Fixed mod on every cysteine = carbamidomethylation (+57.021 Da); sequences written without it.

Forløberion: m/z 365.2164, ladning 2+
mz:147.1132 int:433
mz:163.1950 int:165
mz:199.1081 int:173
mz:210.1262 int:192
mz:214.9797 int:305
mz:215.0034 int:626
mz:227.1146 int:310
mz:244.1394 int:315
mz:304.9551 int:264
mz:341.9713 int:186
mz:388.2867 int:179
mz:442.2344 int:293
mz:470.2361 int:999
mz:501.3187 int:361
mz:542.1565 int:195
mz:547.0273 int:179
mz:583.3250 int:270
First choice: GVQGAGLK - medium
Precursor neutral mass: 728.418 Da
Peak identities: y1 147.1132 | b6 470.2361 | b7 583.3250

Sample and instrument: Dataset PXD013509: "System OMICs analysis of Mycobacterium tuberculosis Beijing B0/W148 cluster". Sample origin: Mycobacterium tuberculosis. Experimental condition: material: cells; medium: Middlebrook 7H9 with OADC; extract: whole-cell lysate, in-gel trypsin digest. The proteins underwent trypsin digestion. The instrument was Q Exactive.